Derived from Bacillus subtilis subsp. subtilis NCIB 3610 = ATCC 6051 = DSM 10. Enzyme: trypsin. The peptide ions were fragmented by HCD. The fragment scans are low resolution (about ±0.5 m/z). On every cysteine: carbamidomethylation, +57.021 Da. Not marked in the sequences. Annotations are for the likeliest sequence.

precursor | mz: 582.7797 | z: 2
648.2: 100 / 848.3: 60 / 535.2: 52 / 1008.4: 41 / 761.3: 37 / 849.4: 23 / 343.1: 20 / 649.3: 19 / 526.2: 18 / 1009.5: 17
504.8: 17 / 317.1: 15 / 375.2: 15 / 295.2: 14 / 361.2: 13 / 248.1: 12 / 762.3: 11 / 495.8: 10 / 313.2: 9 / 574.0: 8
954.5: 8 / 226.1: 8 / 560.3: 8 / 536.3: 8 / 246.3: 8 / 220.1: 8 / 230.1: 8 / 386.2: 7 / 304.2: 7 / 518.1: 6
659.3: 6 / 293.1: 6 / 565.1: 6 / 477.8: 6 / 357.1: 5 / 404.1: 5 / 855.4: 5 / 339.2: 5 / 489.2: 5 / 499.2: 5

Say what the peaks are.
y(2) at 304.2; y(3) at 375.2; y(4) at 535.2; y(5) at 648.2; y(6) at 761.3; y(7) at 848.3; y(8) at 1008.4; y(8) 2+ at 504.8; b(3) at 317.1; b(4) at 404.1; y(3)-H2O at 357.1; y(4)-NH3 at 518.1; y(8)-H2O 2+ at 495.8; b(4)-H2O at 386.2; b(5)-H2O at 499.2; a(5) at 489.2; prec-H2O 2+ at 574.0; y(4) iso1 at 536.3; y(5) iso1 at 649.3; y(6) iso1 at 762.3; y(7) iso1 at 849.4; y(8) iso1 at 1009.5

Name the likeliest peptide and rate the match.
GVCSILCAER
Assignment confidence: 99%

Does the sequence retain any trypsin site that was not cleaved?
Zero missed sites.